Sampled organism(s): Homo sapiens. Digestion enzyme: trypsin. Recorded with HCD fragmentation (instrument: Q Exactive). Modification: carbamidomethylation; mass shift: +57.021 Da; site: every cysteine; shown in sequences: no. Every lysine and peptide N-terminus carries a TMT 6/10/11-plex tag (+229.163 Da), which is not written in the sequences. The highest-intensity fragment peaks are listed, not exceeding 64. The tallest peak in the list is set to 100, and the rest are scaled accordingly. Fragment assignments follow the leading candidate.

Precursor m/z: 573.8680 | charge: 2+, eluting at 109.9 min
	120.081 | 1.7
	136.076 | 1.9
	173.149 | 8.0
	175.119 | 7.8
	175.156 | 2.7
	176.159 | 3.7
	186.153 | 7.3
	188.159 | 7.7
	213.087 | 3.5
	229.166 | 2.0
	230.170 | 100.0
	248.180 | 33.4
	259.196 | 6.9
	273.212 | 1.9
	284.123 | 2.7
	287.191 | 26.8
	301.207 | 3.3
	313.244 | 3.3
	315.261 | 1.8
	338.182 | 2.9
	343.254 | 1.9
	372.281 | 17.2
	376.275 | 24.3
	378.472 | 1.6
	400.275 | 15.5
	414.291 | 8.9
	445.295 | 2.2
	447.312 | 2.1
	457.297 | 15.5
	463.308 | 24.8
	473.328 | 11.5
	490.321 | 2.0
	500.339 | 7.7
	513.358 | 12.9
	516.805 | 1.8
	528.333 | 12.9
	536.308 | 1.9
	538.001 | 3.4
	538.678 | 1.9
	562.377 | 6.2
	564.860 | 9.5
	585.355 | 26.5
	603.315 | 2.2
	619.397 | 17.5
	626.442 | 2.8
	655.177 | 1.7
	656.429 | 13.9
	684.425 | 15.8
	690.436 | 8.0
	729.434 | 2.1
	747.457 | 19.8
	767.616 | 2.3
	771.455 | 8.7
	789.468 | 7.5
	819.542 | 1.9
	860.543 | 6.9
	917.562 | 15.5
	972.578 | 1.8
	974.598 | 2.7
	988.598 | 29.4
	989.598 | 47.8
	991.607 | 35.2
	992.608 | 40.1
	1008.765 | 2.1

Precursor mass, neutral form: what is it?
Taking the proton mass 1.00728 off the m/z and then multiplying by 2 gives 1145.721 Da.

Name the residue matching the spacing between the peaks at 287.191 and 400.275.
Between the peaks lies a gap of 113.084, matching leucine or isoleucine (L/I), for which the residue mass is 113.084.

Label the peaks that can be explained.
376.275 y1 +K | 463.308 y2 +S | 562.377 y3 +V | 619.397 y4 +G | 690.436 y5 +A | 747.457 y6 +G | 860.543 y7 +L | 287.191 b1 +G | 400.275 b2 +L | 457.297 b3 +G | 528.333 b4 +A | 585.355 b5 +G | 684.425 b6 +V | 771.455 b7 +S | 445.295 y2-H2O | 259.196 a1 | 372.281 a2 | 500.339 a4 | 656.429 a6 | 564.860 parent-H2O 2+ | 230.170 whole tag

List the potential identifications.
GLGAGVSK
Match probability: 99%

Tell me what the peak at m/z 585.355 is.
m/z 585.355 is identified as b5, representing the first 5 residues (GLGAG), charge 1+.